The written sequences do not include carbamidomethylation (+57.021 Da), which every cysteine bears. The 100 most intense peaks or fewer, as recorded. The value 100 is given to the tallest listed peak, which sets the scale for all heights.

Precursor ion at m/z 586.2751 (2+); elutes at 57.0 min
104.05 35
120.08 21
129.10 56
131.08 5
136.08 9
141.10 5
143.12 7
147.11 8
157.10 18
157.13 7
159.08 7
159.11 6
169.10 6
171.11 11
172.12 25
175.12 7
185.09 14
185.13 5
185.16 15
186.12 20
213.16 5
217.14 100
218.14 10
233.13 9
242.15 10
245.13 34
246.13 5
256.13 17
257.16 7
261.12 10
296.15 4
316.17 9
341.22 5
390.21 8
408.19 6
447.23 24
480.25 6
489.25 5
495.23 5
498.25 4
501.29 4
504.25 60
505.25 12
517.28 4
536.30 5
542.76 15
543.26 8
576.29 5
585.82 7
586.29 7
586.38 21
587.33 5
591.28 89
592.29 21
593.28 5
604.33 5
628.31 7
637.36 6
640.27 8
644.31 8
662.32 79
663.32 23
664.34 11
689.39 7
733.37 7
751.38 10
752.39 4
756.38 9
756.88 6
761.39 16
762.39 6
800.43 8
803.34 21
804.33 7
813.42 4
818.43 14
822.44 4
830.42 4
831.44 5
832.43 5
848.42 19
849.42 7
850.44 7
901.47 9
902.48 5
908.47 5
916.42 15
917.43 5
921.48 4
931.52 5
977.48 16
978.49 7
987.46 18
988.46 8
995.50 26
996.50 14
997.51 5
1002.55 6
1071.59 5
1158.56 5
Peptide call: SPALYCGFEK (0.90)
Modified residues: only the fixed ones; Molecular formula: C53H78N12O16S; Monoisotopic mass: 1170.5379 Da; Intensity explained: 19%; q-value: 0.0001; Precursor neutral mass: 1170.536 Da
Explained peaks: 120.08 -> imm(F), 129.10 -> y1-H2O, 136.08 -> imm(Y), 147.11 -> y1, 157.10 -> a2, 185.09 -> b2, 256.13 -> b3, 480.25 -> y4, 542.76 -> y9++, 543.26 -> y9++ M+1, 640.27 -> y5, 803.34 -> y6, 916.42 -> y7, 917.43 -> y7 M+1, 987.46 -> y8, 988.46 -> y8 M+1
Probable co-eluting peptide: MLAGKPYFSVASGGGTGR (3+, m/z 585.97): 175.12 -> y1, 245.13 -> b2, 316.17 -> b3, 390.21 -> y4, 447.23 -> y5, 501.29 -> b5, 504.25 -> y6, 591.28 -> y7, 662.32 -> y8, 761.39 -> y9, 848.42 -> y10, 908.47 -> b8, 995.50 -> b9

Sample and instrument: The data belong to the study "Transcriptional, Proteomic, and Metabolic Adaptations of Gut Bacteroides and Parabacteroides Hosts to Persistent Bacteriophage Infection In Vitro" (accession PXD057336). The proteins underwent trypsin digestion. The spectra come from Orbitrap Exploris 480, and fragmentation was by HCD.